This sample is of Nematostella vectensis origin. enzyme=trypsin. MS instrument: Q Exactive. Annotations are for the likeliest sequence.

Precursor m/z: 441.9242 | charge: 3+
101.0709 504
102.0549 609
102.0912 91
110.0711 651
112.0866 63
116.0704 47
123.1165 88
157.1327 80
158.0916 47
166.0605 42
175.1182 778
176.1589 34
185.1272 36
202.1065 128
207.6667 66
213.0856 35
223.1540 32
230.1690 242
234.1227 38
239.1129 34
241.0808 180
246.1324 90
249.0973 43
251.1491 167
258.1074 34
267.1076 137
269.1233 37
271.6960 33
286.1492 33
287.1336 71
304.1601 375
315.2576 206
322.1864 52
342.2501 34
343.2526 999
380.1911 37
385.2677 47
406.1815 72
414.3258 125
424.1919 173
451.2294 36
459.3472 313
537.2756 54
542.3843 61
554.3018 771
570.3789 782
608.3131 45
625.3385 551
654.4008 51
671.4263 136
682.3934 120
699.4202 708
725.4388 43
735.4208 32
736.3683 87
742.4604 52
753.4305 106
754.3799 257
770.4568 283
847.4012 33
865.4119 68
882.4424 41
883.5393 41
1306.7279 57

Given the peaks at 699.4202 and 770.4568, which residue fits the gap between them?
With a residue mass of 71.0371, alanine (A) matches the gap of 71.0366.

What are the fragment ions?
[(175.1182, "y1 +R"), (304.1601, "y2 +E"), (554.3018, "y4 +LH"), (625.3385, "y5 +A"), (754.3799, "y6 +E"), (882.4424, "y7 +Q"), (343.2526, "b1 +(tmt)-L"), (570.3789, "b3 +VQ"), (699.4202, "b4 +E"), (770.4568, "b5 +A"), (883.5393, "b6 +L"), (158.0916, "y1-17"), (286.1492, "y2-18"), (287.1336, "y2-17"), (424.1919, "y3-17"), (537.2756, "y4-17"), (608.3131, "y5-17"), (736.3683, "y6-18"), (865.4119, "y7-17"), (682.3934, "b4-17"), (753.4305, "b5-17"), (315.2576, "a1"), (414.3258, "a2"), (542.3843, "a3"), (671.4263, "a4"), (742.4604, "a5"), (157.1327, "int AL-28"), (185.1272, "int AL"), (223.1540, "int LH-28"), (239.1129, "int HE-28"), (249.0973, "int HE-18"), (251.1491, "int LH"), (258.1074, "int QE"), (267.1076, "int HE"), (322.1864, "int ALH"), (380.1911, "int LHE"), (451.2294, "int EALH"), (101.0709, "imm(Q)"), (102.0549, "imm(E)"), (110.0711, "imm(H)"), (112.0866, "imm(R-17)"), (230.1690, "tag ion")]

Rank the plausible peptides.
(tmt)-LVQEALHER, 0.99

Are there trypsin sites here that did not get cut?
The peptide contains none.

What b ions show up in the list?
b1, b3, b4, b5 and b6.

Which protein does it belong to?
Glycerol-3-phosphate dehydrogenase (NEMVEDRAFT_v1g246617, A7SPN7), residues 90 to 98.